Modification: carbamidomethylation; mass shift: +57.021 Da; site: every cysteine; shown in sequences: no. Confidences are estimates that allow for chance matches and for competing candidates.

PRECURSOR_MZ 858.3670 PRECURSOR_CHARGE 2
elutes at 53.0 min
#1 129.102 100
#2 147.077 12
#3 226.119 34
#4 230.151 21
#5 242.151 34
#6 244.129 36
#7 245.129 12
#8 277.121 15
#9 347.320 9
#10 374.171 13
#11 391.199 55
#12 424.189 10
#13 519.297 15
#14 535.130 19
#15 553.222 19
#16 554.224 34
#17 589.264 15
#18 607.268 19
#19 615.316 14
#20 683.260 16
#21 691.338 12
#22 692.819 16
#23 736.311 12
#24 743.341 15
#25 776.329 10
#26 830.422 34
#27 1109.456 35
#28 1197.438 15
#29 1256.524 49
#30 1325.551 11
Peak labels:
391.199	y3 +PQF
519.297	y4 +K
691.338	y6 +GD
1109.456	y9 +EEC
1256.524	y10 +F
692.819	y11 2+ +K
743.341	y12 2+ +T
607.268	b5
736.311	b6 +E
1197.438	b10
1325.551	b11 +K
277.121	y2-NH3
374.171	y3-NH3
589.264	b5-H2O
226.119	int. PQ
230.151	int. TK
244.129	int. DK
Sequence: DDTKFEECGDKPQF
ID confidence: almost certain
Could also be: none in contention
Modified residues: only the fixed ones; Calculated mass: 1714.7145 Da; Cleavages seen: 8 of 13; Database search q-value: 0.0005; From protein: Sodium/potassium-transporting ATPase subunit beta (atp1b1a, Q6NYH5); Position in protein: 118-131; Observed mass: 1714.719 Da; Stretches of unproven order: E7-C8, G9-D10, P12-F14

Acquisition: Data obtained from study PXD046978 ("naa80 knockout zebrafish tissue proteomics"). Sample origin: Danio rerio. Conditions of this sample: material: gut; genotype: wild type. Proteins were proteolysed with trypsin. Recorded with HCD fragmentation (instrument: Orbitrap Exploris 480).